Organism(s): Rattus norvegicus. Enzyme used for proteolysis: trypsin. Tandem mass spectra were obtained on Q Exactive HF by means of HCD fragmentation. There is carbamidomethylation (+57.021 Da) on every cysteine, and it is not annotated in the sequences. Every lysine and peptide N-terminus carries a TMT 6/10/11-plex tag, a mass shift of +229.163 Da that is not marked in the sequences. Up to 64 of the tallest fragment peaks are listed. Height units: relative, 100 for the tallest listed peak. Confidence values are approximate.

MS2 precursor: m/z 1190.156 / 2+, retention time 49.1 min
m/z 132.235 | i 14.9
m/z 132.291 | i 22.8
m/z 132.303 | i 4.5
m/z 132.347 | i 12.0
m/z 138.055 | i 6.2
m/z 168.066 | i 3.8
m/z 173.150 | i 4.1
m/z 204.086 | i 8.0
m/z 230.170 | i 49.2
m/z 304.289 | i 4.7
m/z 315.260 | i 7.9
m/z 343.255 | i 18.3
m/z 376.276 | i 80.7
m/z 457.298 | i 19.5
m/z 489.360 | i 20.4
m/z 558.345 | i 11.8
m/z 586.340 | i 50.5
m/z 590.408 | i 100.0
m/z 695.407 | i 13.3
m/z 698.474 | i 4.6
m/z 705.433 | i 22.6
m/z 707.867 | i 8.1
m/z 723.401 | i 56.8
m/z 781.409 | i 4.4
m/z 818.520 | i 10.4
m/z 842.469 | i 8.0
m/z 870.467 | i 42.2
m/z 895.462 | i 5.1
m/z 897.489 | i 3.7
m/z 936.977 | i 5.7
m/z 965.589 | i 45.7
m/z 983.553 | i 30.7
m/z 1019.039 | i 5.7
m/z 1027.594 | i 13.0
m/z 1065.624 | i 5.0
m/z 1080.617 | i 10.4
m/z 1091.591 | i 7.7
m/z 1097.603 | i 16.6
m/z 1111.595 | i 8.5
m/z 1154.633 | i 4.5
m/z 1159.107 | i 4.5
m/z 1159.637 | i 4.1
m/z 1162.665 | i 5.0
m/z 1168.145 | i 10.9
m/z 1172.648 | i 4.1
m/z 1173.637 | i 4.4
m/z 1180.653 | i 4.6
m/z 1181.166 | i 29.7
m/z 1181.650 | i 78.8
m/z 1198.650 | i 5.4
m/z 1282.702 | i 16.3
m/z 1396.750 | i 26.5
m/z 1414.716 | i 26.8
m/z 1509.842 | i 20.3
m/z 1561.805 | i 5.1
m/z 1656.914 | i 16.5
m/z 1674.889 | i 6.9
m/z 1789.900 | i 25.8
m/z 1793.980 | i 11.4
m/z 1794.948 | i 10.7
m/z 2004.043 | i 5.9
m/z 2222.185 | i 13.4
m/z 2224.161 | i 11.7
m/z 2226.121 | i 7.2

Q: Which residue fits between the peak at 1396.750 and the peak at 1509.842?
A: Gap of 113.092 observed, consistent with residue mass 113.084 for leucine or isoleucine (L/I).

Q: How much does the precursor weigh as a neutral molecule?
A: Using (m/z − 1.00728) × 2, the mass is 2378.297 Da.

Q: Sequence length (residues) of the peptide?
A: Length: 16 residues.

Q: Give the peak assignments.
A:
ion	m/z
y1	376.28
y2	489.36
y3	590.41
y4	705.43
y5	818.52
y6	965.59
y7	1080.62
y8	1181.65
y9	1282.70
y10	1396.75
y11	1509.84
y12	1656.91
y13	1793.98
y13^2+	897.49
y15^2+	1019.04
b1	343.26
b2	457.30
b3	586.34
b4	723.40
b5	870.47
b6	983.55
b7	1097.60
b8	1198.65
b10	1414.72
b10^2+	707.87
b11	1561.81
b11^2+	781.41
b12	1674.89
b13	1789.90
b13^2+	895.46
b15	2004.04
b8-H2O	1180.65
b14-H2O^2+	936.98
a1	315.26
a3	558.35
a4	695.41
a5	842.47
parent-H2O^2+	1181.17
intact tag	230.17

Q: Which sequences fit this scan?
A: LNEHFLNTTDFLDTIK [0.99]

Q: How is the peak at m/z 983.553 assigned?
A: The ion b6 gives the peak at m/z 983.553; it corresponds to the first 6 residues (LNEHFL), charge 1+.

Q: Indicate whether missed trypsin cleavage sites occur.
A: Zero missed sites.